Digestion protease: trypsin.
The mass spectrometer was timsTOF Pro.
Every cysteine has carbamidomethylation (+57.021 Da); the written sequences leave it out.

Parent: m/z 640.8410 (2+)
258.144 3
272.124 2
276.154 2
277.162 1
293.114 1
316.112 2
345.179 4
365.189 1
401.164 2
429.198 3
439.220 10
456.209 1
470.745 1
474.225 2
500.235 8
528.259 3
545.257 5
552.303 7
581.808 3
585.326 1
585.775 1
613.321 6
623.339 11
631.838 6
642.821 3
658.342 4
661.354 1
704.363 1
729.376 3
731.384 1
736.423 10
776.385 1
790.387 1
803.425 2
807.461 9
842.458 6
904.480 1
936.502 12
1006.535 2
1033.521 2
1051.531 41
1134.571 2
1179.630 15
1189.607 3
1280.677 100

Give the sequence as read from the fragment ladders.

For the precursor at m/z 640.8410 in charge state 2+, the neutral mass is 1279.667 Da.

y ions, from the C-terminus, starting at water plus a proton (19.018):
y2 276.154: +257.136 = a gap (could be A + W, or E + K, or R + T, in either order)
y3 439.220: +163.066 = Y
y4 552.303: +113.083 = L/I
y5 623.339: +71.036 = A
y6 736.423: +113.084 = L/I
y7 807.461: +71.038 = A
y8 936.502: +129.041 = E
y9 1051.531: +115.029 = D
y10 1179.630: +128.099 = K
The last y ion falls 101.04 short of MH+, which corresponds to T

From a start of one proton (1.007), the b ions read from the N-terminal end:
b? 345.179: +344.172 = a stretch of undetermined residues
b? 474.225: +129.046 = E
b? 545.257: +71.032 = A
b? 658.342: +113.085 = L/I
b? 729.376: +71.034 = A
b? 842.458: +113.082 = L/I
b? 1134.571: +292.113 = a gap (could be E + Y, in either order)
What remains between the final b ion and the whole peptide (MH+, less water)? 128.09 = K

Joining the ladders at b 1134.571 and y 276.154: 129.04 = E

Spectrum assigned to TKDEALALYEK (calc. 1279.666 Da). Caveat: nothing in these steps tells L from I.

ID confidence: firm, 99%
Peak annotations: 258.14 y2-H2O, 276.15 y2, 293.11 internal YE, 316.11 internal DEA, 345.18 b3, 365.19 b7++, 429.20 internal DEAL, 439.22 y3, 456.21 b4-H2O, 474.23 b4, 545.26 b5, 552.30 y4, 581.81 y10-NH3++, 623.34 y5, 631.84 precursor-H2O++, 658.34 b6, 729.38 b7, 736.42 y6, 807.46 y7, 842.46 b8, 936.50 y8, 1033.52 y9-H2O, 1051.53 y9, 1134.57 b10, 1179.63 y10, 1280.68 precursor